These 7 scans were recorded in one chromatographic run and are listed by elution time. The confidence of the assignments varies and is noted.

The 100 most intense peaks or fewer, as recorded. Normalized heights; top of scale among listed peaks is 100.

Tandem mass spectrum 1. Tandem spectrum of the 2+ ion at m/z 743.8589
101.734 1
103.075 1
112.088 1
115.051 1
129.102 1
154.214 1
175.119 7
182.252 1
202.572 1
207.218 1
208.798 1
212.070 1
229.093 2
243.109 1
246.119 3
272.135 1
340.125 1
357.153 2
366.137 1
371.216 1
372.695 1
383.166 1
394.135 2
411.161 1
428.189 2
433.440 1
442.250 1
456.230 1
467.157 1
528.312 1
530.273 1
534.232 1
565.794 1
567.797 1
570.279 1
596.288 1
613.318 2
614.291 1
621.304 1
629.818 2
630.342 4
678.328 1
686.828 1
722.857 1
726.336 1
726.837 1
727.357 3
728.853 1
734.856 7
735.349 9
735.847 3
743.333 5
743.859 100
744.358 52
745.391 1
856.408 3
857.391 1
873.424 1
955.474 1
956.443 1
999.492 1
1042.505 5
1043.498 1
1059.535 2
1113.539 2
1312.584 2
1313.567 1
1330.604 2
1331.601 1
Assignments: y1 at 175.119 | y6 at 630.342 | y7^2+ at 372.695 | y8 at 873.424 | y10 at 1059.535 | y10^2+ at 530.273 | y11^2+ at 565.794 | y12^2+ at 629.818 | y13^2+ at 686.828 | b2 at 115.051 | b3 at 229.093 | b4 at 357.153 | b5 at 428.189 | b7 at 614.291 | b9 at 857.391 | b14 at 1312.584 | y3-NH3 at 371.216 | y4-NH3 at 442.250 | y6-NH3 at 613.318 | y7-NH3 at 727.357 | y8-NH3 at 856.408 | y9-NH3 at 955.474 | y10-NH3 at 1042.505 | y11-NH3 at 1113.539 | y12-NH3^2+ at 621.304 | y13-NH3^2+ at 678.328 | b3-NH3 at 212.070 | b4-NH3 at 340.125 | b5-NH3 at 411.161 | b7-H2O at 596.288 | prec-H2O^2+ at 734.856 | prec-NH3^2+ at 735.349 | prec^2+ at 743.859 | int. NQ at 243.109 | Imm-R-NH3 at 112.088 | prec-NH3^2+ M+1 at 735.847 | prec^2+ M+1 at 744.358
Best match: GGNQASVENGNAGRR (high)
Chemical formula: C56H95N25O23
Precursor error: -0.0 ppm
Organism: Homo sapiens

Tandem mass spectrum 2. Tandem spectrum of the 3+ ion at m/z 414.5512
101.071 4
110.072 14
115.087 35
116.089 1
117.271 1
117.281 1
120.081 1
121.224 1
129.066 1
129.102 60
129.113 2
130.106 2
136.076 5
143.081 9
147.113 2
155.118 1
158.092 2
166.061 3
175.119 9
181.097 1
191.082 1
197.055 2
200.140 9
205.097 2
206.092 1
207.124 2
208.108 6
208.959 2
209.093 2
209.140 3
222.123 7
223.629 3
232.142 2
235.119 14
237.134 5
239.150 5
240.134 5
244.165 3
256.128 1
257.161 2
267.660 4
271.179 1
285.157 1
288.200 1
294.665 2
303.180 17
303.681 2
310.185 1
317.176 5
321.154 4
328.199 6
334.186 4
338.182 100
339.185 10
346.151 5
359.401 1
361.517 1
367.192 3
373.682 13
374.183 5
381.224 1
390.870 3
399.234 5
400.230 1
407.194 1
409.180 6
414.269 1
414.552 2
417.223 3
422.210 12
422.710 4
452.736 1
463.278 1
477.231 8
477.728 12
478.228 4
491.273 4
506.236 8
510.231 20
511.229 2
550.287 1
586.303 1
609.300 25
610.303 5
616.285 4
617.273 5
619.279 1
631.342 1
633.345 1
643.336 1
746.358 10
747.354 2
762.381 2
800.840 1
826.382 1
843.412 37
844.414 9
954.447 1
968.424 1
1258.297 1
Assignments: y1 at 175.119 | y2 at 338.182 | y4 at 510.231 | y5 at 609.300 | y6 at 746.358 | y6^2+ at 373.682 | y7 at 843.412 | y7^2+ at 422.210 | y9^2+ at 550.287 | y9^3+ at 367.192 | y10^3+ at 390.870 | b2 at 143.081 | b3 at 271.179 | b4 at 399.234 | b6 at 633.345 | b6^2+ at 317.176 | b9^2+ at 452.736 | y1-NH3 at 158.092 | y2-NH3 at 321.154 | y7-NH3 at 826.382 | y8-NH3 at 954.447 | y8-H2O^2+ at 477.231 | y8-NH3^2+ at 477.728 | b4-H2O at 381.224 | b5-NH3^2+ at 240.134 | a2 at 115.087 | prec^3+ at 414.552 | int. AK at 200.140 | int. PH-CO at 207.124 | int. HV-CO at 209.140 | int. PH at 235.119 | int. HV at 237.134 | int. KQ at 257.161 | int. AKQ at 328.199 | int. PHV at 334.186 | int. HVGD at 409.180 | int. KQPH at 491.273 | int. PHVGD at 506.236 | Imm-Q at 101.071 | Imm-H at 110.072 | Imm-R at 129.113 | Imm-Y at 136.076 | a2 M+1 at 116.089 | y2 M+1 at 339.185 | y6^2+ M+1 at 374.183 | y7^2+ M+1 at 422.710 | y8-NH3^2+ M+1 at 478.228 | y5 M+1 at 610.303 | y6 M+1 at 747.354 | y7 M+1 at 844.414
Best match: AAKQPHVGDYR (high)
Chemical formula: C54H84N18O16
Precursor error: +0.4 ppm
Organism: Homo sapiens

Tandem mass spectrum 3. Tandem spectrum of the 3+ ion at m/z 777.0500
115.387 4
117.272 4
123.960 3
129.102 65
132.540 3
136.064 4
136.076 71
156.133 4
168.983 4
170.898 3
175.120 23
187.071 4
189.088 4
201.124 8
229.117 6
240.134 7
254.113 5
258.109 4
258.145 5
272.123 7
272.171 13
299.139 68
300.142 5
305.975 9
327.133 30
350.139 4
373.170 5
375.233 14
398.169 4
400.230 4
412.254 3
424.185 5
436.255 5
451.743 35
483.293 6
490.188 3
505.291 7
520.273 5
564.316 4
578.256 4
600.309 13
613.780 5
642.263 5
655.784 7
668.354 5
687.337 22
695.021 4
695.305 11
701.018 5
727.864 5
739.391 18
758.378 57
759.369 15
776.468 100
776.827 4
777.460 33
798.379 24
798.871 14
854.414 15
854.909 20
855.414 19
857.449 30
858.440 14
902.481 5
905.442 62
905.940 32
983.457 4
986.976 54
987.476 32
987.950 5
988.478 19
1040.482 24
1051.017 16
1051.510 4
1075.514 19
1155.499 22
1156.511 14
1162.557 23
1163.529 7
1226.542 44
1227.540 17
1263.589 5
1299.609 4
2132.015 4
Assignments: y1 at 175.120 | y3 at 375.233 | y7 at 902.481 | y7^2+ at 451.743 | y13^2+ at 798.379 | y14^2+ at 854.909 | y15^2+ at 905.442 | y16^2+ at 986.976 | y17^2+ at 1051.017 | y17^3+ at 701.018 | b2 at 229.117 | b4 at 520.273 | y5-H2O at 600.309 | y9-H2O at 1162.557 | y9-NH3 at 1163.529 | a2 at 201.124 | Imm-Y at 136.076 | y14^2+ M+1 at 855.414 | y15^2+ M+1 at 905.940 | y16^2+ M+1 at 987.476 | y17^2+ M+1 at 1051.510
Best match: VEKYTISQEAYDQRQDTVR (fairly high)
Chemical formula: C99H157N29O36
Precursor error: -2.8 ppm
Organism: Homo sapiens
Probable second peptide in the scan: TSTTSSMVASAEQPR, charge 2, m/z 776.87; its peaks: b2 at 189.088 | y2 at 272.171 | y3 at 400.230 | y6 at 687.337 | y7 at 758.378 | y8 at 857.449 | y10 at 1075.514

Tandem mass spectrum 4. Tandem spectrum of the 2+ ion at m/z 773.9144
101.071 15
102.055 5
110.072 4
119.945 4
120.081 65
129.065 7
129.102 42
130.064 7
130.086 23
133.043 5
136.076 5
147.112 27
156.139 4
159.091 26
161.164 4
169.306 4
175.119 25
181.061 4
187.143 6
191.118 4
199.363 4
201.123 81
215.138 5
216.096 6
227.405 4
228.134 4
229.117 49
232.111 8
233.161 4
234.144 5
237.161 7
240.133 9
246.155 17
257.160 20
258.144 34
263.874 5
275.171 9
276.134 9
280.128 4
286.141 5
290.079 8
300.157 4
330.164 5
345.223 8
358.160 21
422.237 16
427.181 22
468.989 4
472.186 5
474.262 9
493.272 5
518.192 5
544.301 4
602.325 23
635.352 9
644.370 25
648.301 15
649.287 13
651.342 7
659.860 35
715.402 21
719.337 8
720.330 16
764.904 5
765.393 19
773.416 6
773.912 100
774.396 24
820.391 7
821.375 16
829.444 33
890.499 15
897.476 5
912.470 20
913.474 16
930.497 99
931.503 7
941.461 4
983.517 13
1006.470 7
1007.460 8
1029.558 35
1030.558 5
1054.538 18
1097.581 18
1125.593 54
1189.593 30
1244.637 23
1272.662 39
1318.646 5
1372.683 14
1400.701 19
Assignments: y1 at 147.112 | y2 at 275.171 | y3 at 422.237 | y4 at 493.272 | y6 at 635.352 | y12^2+ at 659.860 | b2 at 229.117 | b3 at 300.157 | b8 at 912.470 | b9 at 983.517 | b10 at 1054.538 | b11 at 1125.593 | b12 at 1272.662 | b13 at 1400.701 | y1-H2O at 129.102 | y1-NH3 at 130.086 | y2-H2O at 257.160 | y2-NH3 at 258.144 | y12-NH3^2+ at 651.342 | a2 at 201.123 | prec-H2O^2+ at 764.904 | prec-NH3^2+ at 765.393 | prec^2+ at 773.912 | int. FQ at 276.134 | Imm-Q at 101.071 | Imm-F at 120.081 | b8 M+1 at 913.474
Best match: LDALDRLDAAAFQK (high)
Chemical formula: C68H111N19O22
Precursor error: -0.6 ppm
Organism: Homo sapiens
Probable second peptide in the scan: DLEC(+57.02)VTNLQEVAR, charge 2, m/z 773.88; its peaks: y1 at 175.119 | y2 at 246.155 | y3 at 345.223 | b3 at 358.160 | y4 at 474.262 | b4 at 518.192 | y5 at 602.325 | y7 at 829.444 | y8 at 930.497 | y10 at 1189.593 | y11 at 1318.646

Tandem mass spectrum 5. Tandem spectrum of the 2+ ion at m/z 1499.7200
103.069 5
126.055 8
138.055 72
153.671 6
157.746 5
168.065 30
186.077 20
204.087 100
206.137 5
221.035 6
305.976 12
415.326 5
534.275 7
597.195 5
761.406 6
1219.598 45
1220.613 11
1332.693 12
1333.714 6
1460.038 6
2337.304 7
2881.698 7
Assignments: none made
Best match: unassigned

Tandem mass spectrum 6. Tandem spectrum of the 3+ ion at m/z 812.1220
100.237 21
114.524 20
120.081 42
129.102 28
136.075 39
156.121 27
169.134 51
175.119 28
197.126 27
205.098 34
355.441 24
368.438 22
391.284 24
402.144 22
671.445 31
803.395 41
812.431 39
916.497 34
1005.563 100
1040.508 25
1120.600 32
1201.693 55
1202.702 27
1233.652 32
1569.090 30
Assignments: y6 at 671.445 | y9 at 1005.563 | y11 at 1201.693 | b2 at 205.098 | b11 at 1120.600 | b12 at 1233.652 | y1-H2O at 129.102 | Imm-F at 120.081 | Imm-Y at 136.075 | y11 M+1 at 1202.702
Best match: FGLPSPDHVLGLPVGNYVQLLAK (low)

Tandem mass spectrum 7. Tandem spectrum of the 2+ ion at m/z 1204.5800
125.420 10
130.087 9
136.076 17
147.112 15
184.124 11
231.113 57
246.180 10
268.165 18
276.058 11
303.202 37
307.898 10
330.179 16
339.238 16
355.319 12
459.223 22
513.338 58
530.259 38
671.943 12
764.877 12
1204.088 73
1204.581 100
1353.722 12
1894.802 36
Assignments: none made
Best match: no confident match

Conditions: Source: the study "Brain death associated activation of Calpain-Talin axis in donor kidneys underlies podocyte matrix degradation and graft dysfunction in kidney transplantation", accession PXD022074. The biological material was derived from Homo sapiens. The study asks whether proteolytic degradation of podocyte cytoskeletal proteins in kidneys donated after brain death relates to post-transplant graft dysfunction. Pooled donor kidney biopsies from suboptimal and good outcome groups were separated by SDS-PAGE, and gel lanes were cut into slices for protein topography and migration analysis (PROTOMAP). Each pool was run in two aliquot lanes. Experimental condition: run type: fraction series; material: kidney cortex biopsy, pooled; fraction: gel slice 17. The protease used was trypsin. Acquisition was done on Q Exactive HF.